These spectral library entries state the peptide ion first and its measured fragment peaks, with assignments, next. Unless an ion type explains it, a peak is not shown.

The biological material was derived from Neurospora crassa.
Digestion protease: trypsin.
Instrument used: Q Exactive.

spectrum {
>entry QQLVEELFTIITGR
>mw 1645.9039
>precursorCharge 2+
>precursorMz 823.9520
101.072: 202 a1
120.081: 246 imm(F)
158.093: 96 y1-NH3
175.119: 242 y1
185.166: 216 LV-CO internal
213.161: 115 LV internal
215.139: 106 TI internal
229.119: 148 VE internal
232.141: 152 y2
239.114: 811 b2-H2O
240.098: 697 b2-NH3
257.125: 497 b2
259.093: 117 EE internal
333.189: 284 y3
352.198: 444 b3-H2O
353.182: 1000 b3-NH3
358.163: 123 VEE internal
370.210: 306 b3
446.273: 358 y4
451.267: 164 b4-H2O
452.252: 298 b4-NH3
559.358: 113 y5
660.406: 423 y6
710.337: 65 b6-NH3
807.473: 662 y7
814.951: 212 precursor-H2O++
920.557: 529 y8
1049.599: 469 y9
1178.639: 812 y10
1277.714: 614 y11
1390.793: 378 y12
}
Assignment confidence: good, 90%